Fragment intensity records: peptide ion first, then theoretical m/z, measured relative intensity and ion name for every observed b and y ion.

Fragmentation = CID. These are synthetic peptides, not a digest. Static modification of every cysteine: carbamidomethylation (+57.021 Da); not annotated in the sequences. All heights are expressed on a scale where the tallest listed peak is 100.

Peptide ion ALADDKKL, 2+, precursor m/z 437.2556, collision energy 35
132.102	3	y(1)
185.128	36	b(2)
252.163	3	y(4)++
256.166	7	b(3)
260.197	10	y(2)
309.676	1	y(5)++
345.195	56	y(6)++
371.193	12	b(4)
371.708	5	b(7)++
388.292	33	y(3)
401.737	32	y(7)++
486.219	20	b(5)
503.319	12	y(4)
614.314	3	b(6)
618.346	23	y(5)
689.383	100	y(6)
742.409	10	b(7)
802.467	1	y(7)

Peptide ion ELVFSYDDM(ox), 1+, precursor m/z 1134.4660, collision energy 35
342.202	2	b(3)
396.107	6	y(3)
489.271	3	b(4)
559.170	34	y(4)
576.303	7	b(5)
646.202	65	y(5)
739.366	18	b(6)
793.271	100	y(6)
854.393	26	b(7)
892.339	35	y(7)
969.420	64	b(8)
1005.423	2	y(8)

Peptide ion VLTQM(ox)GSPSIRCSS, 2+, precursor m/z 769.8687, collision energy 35
314.207	1	b(3)
353.113	6	y(3)
403.695	1	y(7)++
442.266	2	b(4)
447.211	1	y(8)++
475.722	2	y(9)++
509.214	56	y(4)
549.239	2	y(10)++
589.301	9	b(5)
593.816	3	b(11)++
613.269	12	y(11)++
622.298	20	y(5)
646.323	7	b(6)
663.792	79	y(12)++
673.831	14	b(12)++
709.330	11	y(6)
717.347	35	b(13)++
720.334	7	y(13)++
733.355	26	b(7)
806.383	100	y(7)
830.408	1	b(8)
893.415	12	y(8)
917.440	2	b(9)
950.436	36	y(9)
1030.524	15	b(10)
1097.471	19	y(10)
1186.625	12	b(11)
1225.530	3	y(11)
1326.578	6	y(12)

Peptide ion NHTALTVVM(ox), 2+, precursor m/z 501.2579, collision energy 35
166.053	40	y(1)
252.109	1	b(2)
265.122	59	y(2)
364.190	17	y(3)
369.201	4	b(7)++
418.735	14	b(8)++
424.194	2	b(4)
465.238	19	y(4)
537.278	19	b(5)
578.322	2	y(5)
638.326	22	b(6)
737.394	47	b(7)
836.462	100	b(8)

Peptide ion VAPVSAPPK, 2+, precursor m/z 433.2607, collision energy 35
171.113	4	b(2)
341.218	2	y(3)
348.208	100	y(7)++
383.727	2	y(8)++
499.287	2	y(5)
525.303	2	b(6)
695.409	15	y(7)

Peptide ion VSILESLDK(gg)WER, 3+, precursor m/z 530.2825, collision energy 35
175.119	2	y(1)
187.108	10	b(2)
300.192	3	b(3)
304.162	4	y(2)
366.693	9	y(4)++
413.276	3	b(4)
424.206	8	y(5)++
480.749	2	y(6)++
490.241	9	y(3)
524.265	9	y(7)++
588.786	17	y(8)++
629.350	3	b(6)
643.343	1	b(10)++
645.328	68	y(9)++
701.870	100	y(10)++
707.864	4	b(11)++
732.379	6	y(4)
742.435	2	b(7)
745.386	54	y(11)++
847.406	7	y(5)
857.461	2	b(8)
960.490	1	y(6)
1047.522	2	y(7)
1099.599	1	b(9)

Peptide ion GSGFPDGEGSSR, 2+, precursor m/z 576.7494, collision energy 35
202.082	1	b(3)
349.183	19	y(3)
402.678	21	y(8)++
406.204	5	y(4)
446.203	1	b(5)
476.212	6	y(9)++
504.723	4	y(10)++
548.239	2	y(11)++
561.230	2	b(6)
592.269	4	y(6)
707.295	3	y(7)
747.294	1	b(8)
804.316	100	b(9)
951.417	1	y(9)

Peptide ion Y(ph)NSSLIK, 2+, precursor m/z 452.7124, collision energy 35
147.113	44	y(1)
260.197	29	y(2)
331.198	1	y(6)++
358.080	72	b(2)
373.281	9	y(3)
445.112	17	b(3)
460.313	14	y(4)
532.144	3	b(4)
547.345	90	y(5)
645.228	13	b(5)
661.388	5	y(6)
758.312	100	b(6)

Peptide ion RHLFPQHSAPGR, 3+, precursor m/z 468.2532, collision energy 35
175.119	6	y(1)
200.619	2	y(4)++
244.135	2	y(5)++
277.664	5	b(4)++
294.167	5	b(2)
312.664	46	y(6)++
326.190	7	b(5)++
329.193	20	y(3)
376.694	13	y(7)++
390.219	25	b(6)++
400.230	39	y(4)
407.251	27	b(3)
425.220	60	y(8)++
458.749	86	b(7)++
487.262	100	y(5)
498.754	11	y(9)++
502.265	26	b(8)++
537.783	10	b(9)++
554.320	90	b(4)
555.296	34	y(10)++
586.310	2	b(10)++
614.820	6	b(11)++
624.321	66	y(6)
651.373	5	b(5)
752.380	5	y(7)
779.431	52	b(6)
849.433	4	y(8)
996.501	2	y(9)

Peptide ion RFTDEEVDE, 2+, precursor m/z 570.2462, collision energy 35
263.087	46	y(2)
362.156	7	y(3)
389.672	1	b(6)++
405.224	2	b(3)
439.206	9	b(7)++
491.198	5	y(4)
496.720	16	b(8)++
520.251	2	b(4)
620.241	1	y(5)
649.294	7	b(5)
778.337	29	b(6)
877.405	100	b(7)
992.432	36	b(8)

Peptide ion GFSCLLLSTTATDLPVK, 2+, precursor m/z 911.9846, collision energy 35
343.234	44	y(3)
452.160	1	b(4)
456.318	32	y(4)
565.244	7	b(5)
571.345	15	y(5)
573.324	1	y(11)++
672.393	32	y(6)
678.328	23	b(6)
743.430	35	y(7)
766.424	3	y(14)++
791.412	54	b(7)
809.940	1	y(15)++
844.477	38	y(8)
878.444	24	b(8)
883.474	4	y(16)++
945.525	51	y(9)
979.492	9	b(9)
1032.557	100	y(10)
1080.539	8	b(10)
1145.641	55	y(11)
1151.577	7	b(11)
1252.624	6	b(12)
1258.725	22	y(12)
1367.651	25	b(13)
1371.809	4	y(13)
1480.735	41	b(14)
1676.856	8	b(16)

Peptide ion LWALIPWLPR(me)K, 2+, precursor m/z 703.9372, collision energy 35
300.171	4	b(2)
371.208	13	b(3)
405.753	2	y(6)++
414.282	3	y(3)
462.295	2	y(7)++
484.292	24	b(4)
518.837	2	y(8)++
527.366	3	y(4)
554.355	8	y(9)++
597.376	24	b(5)
630.884	1	b(10)++
647.395	4	y(10)++
694.429	30	b(6)
713.446	2	y(5)
810.498	100	y(6)
880.508	2	b(7)
923.583	10	y(7)
993.592	2	b(8)
1036.667	2	y(8)
1107.704	4	y(9)

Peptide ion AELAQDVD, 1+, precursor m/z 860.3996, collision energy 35
314.171	4	b(3)
385.208	6	b(4)
476.199	7	y(4)
513.267	9	b(5)
547.236	7	y(5)
628.294	21	b(6)
660.320	12	y(6)
727.362	100	b(7)
789.362	2	y(7)

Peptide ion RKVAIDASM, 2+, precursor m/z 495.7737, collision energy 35
150.058	23	y(1)
228.158	3	b(4)++
237.090	75	y(2)
285.203	8	b(2)
308.127	18	y(3)
342.214	34	b(6)++
377.732	48	b(7)++
384.272	19	b(3)
417.723	3	y(8)++
421.248	99	b(8)++
423.154	12	y(4)
455.309	25	b(4)
536.238	5	y(5)
568.393	90	b(5)
607.276	4	y(6)
683.420	100	b(6)
706.344	3	y(7)
754.457	97	b(7)
841.489	33	b(8)